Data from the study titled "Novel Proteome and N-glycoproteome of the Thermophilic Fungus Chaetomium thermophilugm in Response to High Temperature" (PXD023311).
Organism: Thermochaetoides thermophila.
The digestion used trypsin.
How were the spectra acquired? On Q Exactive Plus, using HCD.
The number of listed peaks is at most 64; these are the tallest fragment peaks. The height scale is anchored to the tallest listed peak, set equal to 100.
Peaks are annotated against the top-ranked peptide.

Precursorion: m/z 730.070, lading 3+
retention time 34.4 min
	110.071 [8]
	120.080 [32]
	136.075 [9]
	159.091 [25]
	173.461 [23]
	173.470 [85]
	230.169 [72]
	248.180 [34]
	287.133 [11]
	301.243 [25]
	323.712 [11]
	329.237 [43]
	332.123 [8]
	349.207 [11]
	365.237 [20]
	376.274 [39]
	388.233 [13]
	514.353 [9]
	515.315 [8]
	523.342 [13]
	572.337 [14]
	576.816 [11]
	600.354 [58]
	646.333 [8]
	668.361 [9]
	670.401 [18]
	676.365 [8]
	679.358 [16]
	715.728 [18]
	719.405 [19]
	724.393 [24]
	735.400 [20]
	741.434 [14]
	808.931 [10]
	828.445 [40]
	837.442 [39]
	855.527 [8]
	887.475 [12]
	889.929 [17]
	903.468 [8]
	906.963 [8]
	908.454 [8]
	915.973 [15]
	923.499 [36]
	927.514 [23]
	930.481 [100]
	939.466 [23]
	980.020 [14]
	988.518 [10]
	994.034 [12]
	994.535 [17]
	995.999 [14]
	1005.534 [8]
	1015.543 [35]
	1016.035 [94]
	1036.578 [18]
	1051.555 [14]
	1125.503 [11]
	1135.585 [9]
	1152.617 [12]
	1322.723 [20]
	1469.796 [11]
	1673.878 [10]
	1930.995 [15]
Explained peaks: 120.08 immonium F, 159.09 immonium W, 230.17 whole tag, 301.24 a1+, 323.71 y3++, 329.24 b1+, 376.27 y1+, 388.23 y4++, 515.32 b2+, 572.34 b3+, 576.82 y7++, 719.41 b4+, 724.39 precursor-NH3+++, 735.40 y10++, 808.93 y11++, 828.45 y12-H2O++, 837.44 y12++, 887.48 y5-NH3+, 906.96 b13++, 923.50 b6+, 930.48 y13++, 988.52 y6-NH3+, 1036.58 b7+, 1135.59 y7-NH3+, 1152.62 y7+, 1322.72 y9+, 1469.80 y10+, 1673.88 y12+
Proposed peptide: (tmt)-VWGFFGIFTEENRK(tmt)
Chance of being right: 0.99
PTMs: a TMT 6/10/11-plex tag on the N-terminus and a TMT 6/10/11-plex tag on K14
Explained intensity: 49%
Bond coverage: 10 of 13
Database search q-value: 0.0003
Protein match: Uncharacterized protein (CTHT_0015410, G0S1Z6)
Measured neutral mass: 2187.188 Da
Residues the ladder does not order: F8-E10, N12-R13